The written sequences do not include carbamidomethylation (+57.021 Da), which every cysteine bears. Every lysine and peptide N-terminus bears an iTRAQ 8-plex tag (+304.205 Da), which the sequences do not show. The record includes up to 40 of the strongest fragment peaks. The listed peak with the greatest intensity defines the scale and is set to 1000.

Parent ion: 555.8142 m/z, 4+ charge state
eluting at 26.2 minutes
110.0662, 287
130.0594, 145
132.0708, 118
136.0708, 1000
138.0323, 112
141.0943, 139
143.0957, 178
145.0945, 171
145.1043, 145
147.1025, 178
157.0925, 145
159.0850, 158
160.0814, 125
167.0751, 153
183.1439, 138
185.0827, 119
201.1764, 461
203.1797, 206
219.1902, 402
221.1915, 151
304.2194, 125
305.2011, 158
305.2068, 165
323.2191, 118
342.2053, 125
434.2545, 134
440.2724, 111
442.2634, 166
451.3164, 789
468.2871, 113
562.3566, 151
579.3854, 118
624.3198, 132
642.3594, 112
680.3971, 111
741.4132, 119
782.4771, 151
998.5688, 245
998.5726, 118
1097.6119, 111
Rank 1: HIQVSEVFYYAQK
Est. probability: 0.99
Bond coverage: 7 of 12
Order not fixed by the main ion series: I2-Q3, S5-E6, F8-A11
Fragment matches:
110.0662, 287 ?
130.0594, 145 ?
132.0708, 118 ?
136.0708, 1000 ?
138.0323, 112 ?
141.0943, 139 ?
143.0957, 178 ?
145.0945, 171 ?
145.1043, 145 ?
147.1025, 178 ?
157.0925, 145 ?
159.0850, 158 ?
160.0814, 125 ?
167.0751, 153 ?
183.1439, 138 ?
185.0827, 119 ?
201.1764, 461 ?
203.1797, 206 ?
219.1902, 402 ?
221.1915, 151 ?
304.2194, 125 ?
305.2011, 158 ?
305.2068, 165 ?
323.2191, 118 ?
342.2053, 125 b3²⁺
434.2545, 134 ?
440.2724, 111 ?
442.2634, 166 b1
451.3164, 789 y1
468.2871, 113 ?
562.3566, 151 y2-NH3
579.3854, 118 y2
624.3198, 132 ?
642.3594, 112 ?
680.3971, 111 ?
741.4132, 119 ?
782.4771, 151 b4
998.5688, 245 b6
998.5726, 118 ?
1097.6119, 111 b7

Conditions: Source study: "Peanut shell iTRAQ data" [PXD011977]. The sample derives from Arachis hypogaea. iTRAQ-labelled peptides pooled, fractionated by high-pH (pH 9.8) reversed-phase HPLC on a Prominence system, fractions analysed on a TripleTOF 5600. The peptides come from proteins digested with trypsin. Instrument: TripleTOF 5600.